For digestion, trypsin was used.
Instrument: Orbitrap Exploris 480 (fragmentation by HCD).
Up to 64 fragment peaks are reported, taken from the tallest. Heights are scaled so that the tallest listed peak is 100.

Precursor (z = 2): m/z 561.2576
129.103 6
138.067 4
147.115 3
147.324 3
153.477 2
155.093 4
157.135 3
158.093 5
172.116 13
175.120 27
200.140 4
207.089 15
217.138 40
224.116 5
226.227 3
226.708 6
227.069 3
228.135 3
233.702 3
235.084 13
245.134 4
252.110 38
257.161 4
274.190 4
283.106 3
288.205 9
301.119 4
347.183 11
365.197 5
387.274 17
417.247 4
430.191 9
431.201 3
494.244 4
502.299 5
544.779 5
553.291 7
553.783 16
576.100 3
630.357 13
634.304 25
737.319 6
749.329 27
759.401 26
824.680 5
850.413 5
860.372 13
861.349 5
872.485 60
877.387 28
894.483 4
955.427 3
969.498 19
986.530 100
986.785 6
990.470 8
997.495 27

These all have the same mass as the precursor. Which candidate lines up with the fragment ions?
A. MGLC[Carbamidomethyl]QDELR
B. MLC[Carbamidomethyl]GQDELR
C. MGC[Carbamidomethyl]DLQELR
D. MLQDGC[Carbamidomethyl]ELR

Answer: D
Matched b and y ions by option: 4 for A, 6 for B, 4 for C and 8 for D.

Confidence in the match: confident, 99%
Fragment assignments: 217.138 = a2, 877.387 = y7, 749.329 = y6, 175.120 = y1, 634.304 = y5, 430.191 = y7-18^2, 288.205 = y2, 990.470 = y8, 158.093 = y1-17, 417.247 = y3, 245.134 = b2